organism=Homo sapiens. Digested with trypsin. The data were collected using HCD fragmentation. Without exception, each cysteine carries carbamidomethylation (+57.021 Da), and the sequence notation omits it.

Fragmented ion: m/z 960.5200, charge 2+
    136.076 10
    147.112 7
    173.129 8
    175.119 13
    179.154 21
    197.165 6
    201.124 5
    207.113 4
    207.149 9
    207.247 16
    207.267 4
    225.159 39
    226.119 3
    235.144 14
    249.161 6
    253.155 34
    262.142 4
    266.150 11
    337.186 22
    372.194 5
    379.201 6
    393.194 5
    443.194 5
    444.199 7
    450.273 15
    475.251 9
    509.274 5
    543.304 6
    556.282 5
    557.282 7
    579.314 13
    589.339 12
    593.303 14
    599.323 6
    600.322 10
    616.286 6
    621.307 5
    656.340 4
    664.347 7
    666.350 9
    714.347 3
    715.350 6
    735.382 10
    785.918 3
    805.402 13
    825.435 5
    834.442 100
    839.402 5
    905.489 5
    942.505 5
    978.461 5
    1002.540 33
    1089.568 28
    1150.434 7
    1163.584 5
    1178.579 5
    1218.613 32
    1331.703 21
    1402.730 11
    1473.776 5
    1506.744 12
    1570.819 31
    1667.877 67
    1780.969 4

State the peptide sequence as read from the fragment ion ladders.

The precursor is at m/z 960.5200, its charge is 2+, and its neutral mass is 1919.025 Da.

From a start of water plus a proton (19.018), the y ions read from the C-terminal end:
y1 175.119: +156.101 = R
y? 593.303: +418.184 = a gap, left open
y? 664.347: +71.044 = A
y? 735.382: +71.035 = A
y? 834.442: +99.060 = V
y? 905.489: +71.047 = A
y? 1002.540: +97.051 = P
y? 1089.568: +87.028 = S
y? 1218.613: +129.045 = E
y? 1331.703: +113.090 = L/I
y? 1402.730: +71.027 = A
y? 1473.776: +71.046 = A
y? 1570.819: +97.043 = P
y? 1667.877: +97.058 = P
y? 1780.969: +113.092 = L/I
Beyond the last y ion, up to the whole peptide (MH+): 139.06 = P with the terminal +42.01

The b series goes from the N-terminus, and its starting value is a proton (1.007):
b? 253.155: +252.148 = a gap, left open
b? 589.339: +336.184 = a gap, left open

These steps get as far as (ac)-PLPPAALESPAVAA<418.184>R, leaving the gaps open. I and L are not distinguished.

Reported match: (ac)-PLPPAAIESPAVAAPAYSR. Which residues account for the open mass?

- PAYS: calculated 418.185, observed 418.184
Total: 1919.015 Da calculated, 1919.025 Da from the precursor.

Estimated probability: 99%
Ions assigned:
y1: 175.119
y5: 593.303
y6: 664.347
y7: 735.382
y8: 834.442
y9: 905.489
y10: 1002.540
y11: 1089.568
y12: 1218.613
y13: 1331.703
y13²⁺: 666.350
y14: 1402.730
y15: 1473.776
y16: 1570.819
y16²⁺: 785.918
y17: 1667.877
y18: 1780.969
b2: 253.155
b6: 589.339
y17-H2O²⁺: 825.435
b2-H2O: 235.144
a2: 225.159
internal PPA: 266.150
internal PPAA: 337.186
internal PPAAI: 450.273
internal PPAAIE: 579.314
imm(Y): 136.076